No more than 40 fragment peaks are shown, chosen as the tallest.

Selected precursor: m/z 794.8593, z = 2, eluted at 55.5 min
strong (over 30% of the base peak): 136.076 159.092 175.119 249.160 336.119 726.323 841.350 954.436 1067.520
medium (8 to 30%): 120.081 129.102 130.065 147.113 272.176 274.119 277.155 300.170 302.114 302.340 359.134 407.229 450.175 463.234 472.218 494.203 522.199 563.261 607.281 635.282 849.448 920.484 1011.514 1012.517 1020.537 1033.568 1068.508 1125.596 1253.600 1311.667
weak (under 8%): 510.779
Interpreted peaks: 175.12 -> y(1) | 450.18 -> y(3) | 563.26 -> y(4) | 726.32 -> y(5) | 841.35 -> y(6) | 954.44 -> y(7) | 1067.52 -> y(8) | 1253.60 -> y(9) | 336.12 -> b(3) | 522.20 -> b(4) | 635.28 -> b(5) | 494.20 -> a(4) | 249.16 -> int. YI-CO | 272.18 -> int. WL-CO | 274.12 -> int. DW-CO | 277.16 -> int. YI | 300.17 -> int. WL | 302.11 -> int. DW | 359.13 -> int. GDW | 472.22 -> int. GDWL | 136.08 -> imm(Y) | 159.09 -> imm(W)
Peptide matches:
  YGDWLIDYIC(cam)DR (50%)
  YGDWLLDYIC(cam)DR (50%)
Neutral mass: 1587.704 Da

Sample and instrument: Sample source (organism): Giardia duodenalis assemblage B. Sample conditions: strain: WBC6; material: trophozoites; genotype: wild type (untransfected); medium: modified TYI-S-33. The proteins were cleaved with trypsin. MS instrument: Q Exactive HF | fragmentation: HCD.